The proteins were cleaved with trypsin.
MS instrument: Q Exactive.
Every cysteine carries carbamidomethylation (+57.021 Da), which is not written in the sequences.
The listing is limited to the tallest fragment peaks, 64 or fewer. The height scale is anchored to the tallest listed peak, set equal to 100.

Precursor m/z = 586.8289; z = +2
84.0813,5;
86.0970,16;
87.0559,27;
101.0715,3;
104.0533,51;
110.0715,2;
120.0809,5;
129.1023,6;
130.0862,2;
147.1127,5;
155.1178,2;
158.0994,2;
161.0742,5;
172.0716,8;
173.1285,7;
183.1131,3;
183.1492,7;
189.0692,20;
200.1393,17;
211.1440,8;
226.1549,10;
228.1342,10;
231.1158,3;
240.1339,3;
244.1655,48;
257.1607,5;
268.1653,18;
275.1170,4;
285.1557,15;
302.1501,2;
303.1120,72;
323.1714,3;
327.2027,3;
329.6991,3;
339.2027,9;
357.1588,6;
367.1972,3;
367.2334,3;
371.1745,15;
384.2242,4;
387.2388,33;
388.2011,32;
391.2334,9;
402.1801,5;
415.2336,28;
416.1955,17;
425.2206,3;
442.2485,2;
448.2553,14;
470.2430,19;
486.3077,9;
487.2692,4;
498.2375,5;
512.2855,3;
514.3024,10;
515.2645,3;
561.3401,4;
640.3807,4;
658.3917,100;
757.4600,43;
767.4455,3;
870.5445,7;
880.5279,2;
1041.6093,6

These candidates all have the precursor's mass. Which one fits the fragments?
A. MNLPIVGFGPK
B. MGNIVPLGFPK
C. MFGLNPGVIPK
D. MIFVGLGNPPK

B, peptide MGNIVPLGFPK.

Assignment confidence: firm
Explained peaks: 84.0813 immonium K-NH3, 86.0970 immonium L/I, 87.0559 immonium N, 104.0533 immonium M, 120.0809 immonium F, 129.1023 y1-H2O, 130.0862 y1-NH3, 147.1127 y1, 161.0742 a2, 172.0716 internal GN, 183.1492 internal PL-CO, 189.0692 b2, 200.1393 internal NI-CO, 211.1440 internal PL, 226.1549 y2-H2O, 228.1342 internal NI, 244.1655 y2, 268.1653 internal PLG, 275.1170 a3, 285.1557 internal GNI, 302.1501 internal GFP, 303.1120 b3, 327.2027 internal NIV, 329.6991 y6(2+), 367.2334 internal VPLG, 384.2242 internal GNIV, 388.2011 a4, 391.2334 y3, 415.2336 internal PLGF, 416.1955 b4, 448.2553 y4, 487.2692 a5, 498.2375 b5-NH3, 512.2855 internal PLGFP, 515.2645 b5, 561.3401 y5, 658.3917 y6, 757.4600 y7, 870.5445 y8, 1041.6093 y10